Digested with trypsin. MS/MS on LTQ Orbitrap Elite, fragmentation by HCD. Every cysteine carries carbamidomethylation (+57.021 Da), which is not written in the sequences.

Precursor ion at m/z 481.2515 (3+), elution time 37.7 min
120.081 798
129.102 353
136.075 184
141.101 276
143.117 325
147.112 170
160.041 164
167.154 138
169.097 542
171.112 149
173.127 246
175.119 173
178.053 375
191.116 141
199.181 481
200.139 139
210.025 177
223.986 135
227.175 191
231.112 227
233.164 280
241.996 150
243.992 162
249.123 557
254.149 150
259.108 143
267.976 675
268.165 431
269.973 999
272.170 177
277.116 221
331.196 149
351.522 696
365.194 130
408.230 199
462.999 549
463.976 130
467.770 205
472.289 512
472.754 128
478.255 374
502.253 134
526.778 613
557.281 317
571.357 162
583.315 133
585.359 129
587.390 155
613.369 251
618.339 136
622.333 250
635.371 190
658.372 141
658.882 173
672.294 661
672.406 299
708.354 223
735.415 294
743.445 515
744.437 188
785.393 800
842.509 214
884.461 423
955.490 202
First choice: EFLPAVIDSAHSR (0.99)
Modifications: none | Elemental formula: C64H100N18O20 | Theoretical neutral mass: 1440.7361 Da | Bonds covered: 8 of 12 | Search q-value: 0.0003
Fragment annotation: 785.393 -> y7+; 120.081 -> Imm-F; 351.522 -> y10+++; 672.294 -> y6+; 526.778 -> y10++; 249.123 -> a2+; 268.165 -> internal PAV; 884.461 -> y8+; 478.255 -> y9++; 557.281 -> y5+; 277.116 -> b2+; 955.490 -> y9+; 175.119 -> y1+; 259.108 -> b2-H2O+; 583.315 -> y11++